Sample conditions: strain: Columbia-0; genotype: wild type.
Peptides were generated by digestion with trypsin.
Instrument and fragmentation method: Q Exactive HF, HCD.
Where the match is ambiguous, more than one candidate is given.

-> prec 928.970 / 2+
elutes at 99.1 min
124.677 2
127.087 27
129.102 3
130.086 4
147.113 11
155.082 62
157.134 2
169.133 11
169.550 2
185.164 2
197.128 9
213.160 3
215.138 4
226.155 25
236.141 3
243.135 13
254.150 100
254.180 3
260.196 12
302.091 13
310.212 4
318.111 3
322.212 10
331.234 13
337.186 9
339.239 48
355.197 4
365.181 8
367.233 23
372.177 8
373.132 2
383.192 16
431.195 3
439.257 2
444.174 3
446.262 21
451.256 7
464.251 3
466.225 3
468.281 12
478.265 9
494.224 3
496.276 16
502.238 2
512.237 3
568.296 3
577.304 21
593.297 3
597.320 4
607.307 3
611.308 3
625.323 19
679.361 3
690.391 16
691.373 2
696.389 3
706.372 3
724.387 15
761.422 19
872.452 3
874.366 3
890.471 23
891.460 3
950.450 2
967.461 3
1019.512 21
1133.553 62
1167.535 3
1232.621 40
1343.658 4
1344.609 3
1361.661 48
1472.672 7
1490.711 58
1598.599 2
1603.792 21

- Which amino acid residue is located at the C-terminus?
  Lysine, written K.

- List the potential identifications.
  GPVIEEVNEEALMDAIK (near certain, 99%)

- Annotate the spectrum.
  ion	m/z
y1	147.113
y2	260.196
y3	331.234
y4	446.262
y5	577.304
y6	690.391
y7	761.422
y8	890.471
y9	1019.512
y10	1133.553
y11	1232.621
y12	1361.661
y13	1490.711
y14	1603.792
b2	155.082
b3	254.150
b4	367.233
b5	496.276
b6	625.323
b7	724.387
y1-H2O	129.102
y1-NH3	130.086
y8-H2O	872.452
y12-H2O	1343.658
y16-H2O^2+	891.460
b3-H2O	236.141
b5-H2O	478.265
b6-H2O	607.307
b7-H2O	706.372
b9-NH3	950.450
a2	127.087
a3	226.155
a4	339.239
a5	468.281
a6	597.320
a7	696.389
int(PV-CO)	169.133
int(VI-CO)	185.164
int(PV)	197.128
int(VI)	213.160
int(IE-CO)	215.138
int(IE)	243.135
int(PVI)	310.212
int(MDA)	318.111
int(IEE)	372.177
int(ALMD)	431.195
int(PVIE)	439.257
int(NEEA)	444.174
int(PVIEE)	568.296